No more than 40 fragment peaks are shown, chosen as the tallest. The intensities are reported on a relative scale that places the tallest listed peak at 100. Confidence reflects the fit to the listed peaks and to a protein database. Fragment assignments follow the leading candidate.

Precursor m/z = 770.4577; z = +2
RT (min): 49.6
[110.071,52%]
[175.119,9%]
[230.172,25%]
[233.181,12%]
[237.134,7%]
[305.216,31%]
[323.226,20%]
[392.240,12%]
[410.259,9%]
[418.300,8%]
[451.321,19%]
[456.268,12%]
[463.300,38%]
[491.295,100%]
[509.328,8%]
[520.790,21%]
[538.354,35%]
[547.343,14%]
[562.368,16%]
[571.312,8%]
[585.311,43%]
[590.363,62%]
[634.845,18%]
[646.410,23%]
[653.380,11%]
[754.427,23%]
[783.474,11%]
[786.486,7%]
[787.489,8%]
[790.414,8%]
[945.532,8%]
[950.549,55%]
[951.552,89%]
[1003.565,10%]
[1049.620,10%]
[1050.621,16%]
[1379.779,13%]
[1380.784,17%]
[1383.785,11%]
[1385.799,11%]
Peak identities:
451.321: y1 +K(tmtpro)
538.354: y2 +S
653.380: y3 +D
754.427: y4 +T
950.549: y6 +PV
1049.620: y7 +V
491.295: b1 +(tmtpro)-W
590.363: b2 +V
786.486: b4 +PV
463.300: a1
562.368: a2
305.216: tag ion
First choice: (tmtpro)-WVPVTDSK(tmtpro)
ID confidence: very high
PTMs: a TMTpro tag on the N-terminus and a TMTpro tag on K8 | Calculated mass: 1538.8954 Da | Share of listed intensity explained: 45% | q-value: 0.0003 | From protein: B-cell CLL/lymphoma 7 protein family member B (BCL7B, Q9BQE9) | Position in protein: 48-55 | Species: Homo sapiens | Measured neutral mass: 1538.901 Da | Residues whose order the peaks leave open: P3-V4

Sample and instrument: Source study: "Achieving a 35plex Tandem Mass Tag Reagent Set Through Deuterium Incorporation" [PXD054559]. Sample species: Homo sapiens. Sample details: material: cells. The proteins were cleaved with trypsin. Ions fragmented via HCD.